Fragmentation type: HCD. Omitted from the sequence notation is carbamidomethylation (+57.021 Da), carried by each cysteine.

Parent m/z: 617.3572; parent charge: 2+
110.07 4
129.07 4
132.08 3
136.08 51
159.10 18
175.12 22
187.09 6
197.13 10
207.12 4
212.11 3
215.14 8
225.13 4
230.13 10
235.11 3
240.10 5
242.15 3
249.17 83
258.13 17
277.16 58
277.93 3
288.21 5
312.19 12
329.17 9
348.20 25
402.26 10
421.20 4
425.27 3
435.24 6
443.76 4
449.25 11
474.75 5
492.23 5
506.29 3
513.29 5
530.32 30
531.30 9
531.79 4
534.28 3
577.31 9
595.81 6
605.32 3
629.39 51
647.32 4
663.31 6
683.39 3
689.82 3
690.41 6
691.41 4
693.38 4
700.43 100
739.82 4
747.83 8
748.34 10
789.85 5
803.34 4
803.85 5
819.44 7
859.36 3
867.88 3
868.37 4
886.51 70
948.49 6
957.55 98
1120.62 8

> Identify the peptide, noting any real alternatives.
LYAWAVELIR
P(correct): 99%
Not ruled out: nothing close

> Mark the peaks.
y_7-NH3++ = 435.24, y_7++ = 443.76, y_4+ = 530.32, y_5+ = 629.39, y_6-NH3+ = 683.39, y_6+ = 700.43, y_7+ = 886.51, y_8+ = 957.55, y_9+ = 1120.62

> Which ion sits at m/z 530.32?
m/z 530.32 corresponds to y_4+, i.e. the last 4 residues (ELIR), charge 1+.

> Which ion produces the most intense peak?
It is y_6+ at m/z 700.43: the last 6 residues (AVELIR), charge 1+.

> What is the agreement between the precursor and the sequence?
Referenced to the computed m/z of 617.3531, the error is +6.6 ppm.